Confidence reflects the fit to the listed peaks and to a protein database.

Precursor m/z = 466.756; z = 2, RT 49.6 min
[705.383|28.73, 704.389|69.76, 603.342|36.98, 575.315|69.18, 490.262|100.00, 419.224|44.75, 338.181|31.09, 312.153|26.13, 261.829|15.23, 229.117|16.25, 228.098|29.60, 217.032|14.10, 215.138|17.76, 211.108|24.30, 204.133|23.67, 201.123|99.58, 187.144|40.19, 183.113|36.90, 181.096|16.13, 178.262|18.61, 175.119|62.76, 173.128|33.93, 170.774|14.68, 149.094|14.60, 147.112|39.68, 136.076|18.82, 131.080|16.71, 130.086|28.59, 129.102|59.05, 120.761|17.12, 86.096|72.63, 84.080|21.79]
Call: EVTLASQGK [99%]
Modified residues: none; Molecular formula: C39H69N11O15; Theoretical neutral mass: 931.4975 Da; Explained intensity: 62%; Bonds covered: 6 of 8
Assignments: Imm-K-NH3 84.080, Imm-L/I 86.096, y1-H2O 129.102, y1-NH3 130.086, y1 147.112, internal TL-CO 187.144, a2 201.123, y2 204.133, b2-H2O 211.108, internal TL 215.138, b2 229.117, b3-H2O 312.153, y4 419.224, y5 490.262, y6 603.342, y7 704.389

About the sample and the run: Sample conditions: organism: Saccharomyces cerevisiae. The proteins had been digested by trypsin. Fragmentation was done with HCD.